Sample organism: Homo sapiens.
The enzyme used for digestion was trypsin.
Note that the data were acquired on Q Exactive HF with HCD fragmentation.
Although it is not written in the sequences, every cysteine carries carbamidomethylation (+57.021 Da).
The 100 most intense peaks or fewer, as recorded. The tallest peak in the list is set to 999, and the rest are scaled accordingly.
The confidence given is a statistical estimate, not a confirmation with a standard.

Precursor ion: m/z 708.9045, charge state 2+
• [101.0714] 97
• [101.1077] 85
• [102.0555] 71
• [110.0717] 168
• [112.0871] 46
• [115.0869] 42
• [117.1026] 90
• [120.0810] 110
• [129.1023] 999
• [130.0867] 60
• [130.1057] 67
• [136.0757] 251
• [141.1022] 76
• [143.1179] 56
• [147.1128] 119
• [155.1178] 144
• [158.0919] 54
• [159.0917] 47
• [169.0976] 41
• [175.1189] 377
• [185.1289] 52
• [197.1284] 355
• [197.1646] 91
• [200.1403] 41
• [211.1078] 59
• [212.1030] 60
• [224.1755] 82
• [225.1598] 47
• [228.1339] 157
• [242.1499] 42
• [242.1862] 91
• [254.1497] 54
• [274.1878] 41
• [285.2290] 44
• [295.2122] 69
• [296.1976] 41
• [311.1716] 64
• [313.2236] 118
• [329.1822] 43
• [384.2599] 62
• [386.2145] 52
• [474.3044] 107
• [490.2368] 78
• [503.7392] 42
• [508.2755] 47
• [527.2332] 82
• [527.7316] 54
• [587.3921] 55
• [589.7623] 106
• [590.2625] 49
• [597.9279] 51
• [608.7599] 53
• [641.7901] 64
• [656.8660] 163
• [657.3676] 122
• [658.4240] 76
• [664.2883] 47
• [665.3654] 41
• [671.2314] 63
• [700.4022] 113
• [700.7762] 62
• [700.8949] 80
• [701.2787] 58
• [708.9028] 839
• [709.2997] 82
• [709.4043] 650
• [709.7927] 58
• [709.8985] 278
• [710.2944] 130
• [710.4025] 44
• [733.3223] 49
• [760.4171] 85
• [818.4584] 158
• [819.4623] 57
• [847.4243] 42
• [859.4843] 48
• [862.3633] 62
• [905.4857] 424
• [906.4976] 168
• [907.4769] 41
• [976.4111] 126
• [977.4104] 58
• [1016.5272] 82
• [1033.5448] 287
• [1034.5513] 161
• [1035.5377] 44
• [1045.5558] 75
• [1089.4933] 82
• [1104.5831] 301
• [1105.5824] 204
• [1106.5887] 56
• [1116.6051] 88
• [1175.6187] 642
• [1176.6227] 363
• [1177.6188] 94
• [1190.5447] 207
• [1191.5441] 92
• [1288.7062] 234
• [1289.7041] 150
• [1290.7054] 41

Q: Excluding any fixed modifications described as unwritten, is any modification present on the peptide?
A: None to report.

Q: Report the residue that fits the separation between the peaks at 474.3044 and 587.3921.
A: Here the gap is 113.0877, a match for leucine or isoleucine (L/I) with its residue mass of 113.0841.

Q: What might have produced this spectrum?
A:
* KLAAQSCALSLVR, firm, 99%

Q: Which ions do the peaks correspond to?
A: y1 175.1189, y2 274.1878, y4 474.3044, y5 587.3921, y6 658.4240, y7 818.4584, y8 905.4857, y9 1033.5448, y10 1104.5831, y11 1175.6187, y12 1288.7062, b2 242.1862, b3 313.2236, b4 384.2599, y1-NH3 158.0919, y9-NH3 1016.5272, y9-H2O²⁺ 508.2755, b2-H2O 224.1755, b2-NH3 225.1598, b3-H2O 295.2122, b3-NH3 296.1976, a1 101.1077, a3 285.2290, precursor²⁺ 708.9028, Imm-Q 101.0714, Imm-R-NH3 112.0871, precursor²⁺ isotope 709.4043, y7 isotope 819.4623, y9 isotope 1034.5513, y10 isotope 1105.5824, y10 2nd isotope 1106.5887, y11 isotope 1176.6227, y11 2nd isotope 1177.6188, y12 isotope 1289.7041, y12 2nd isotope 1290.7054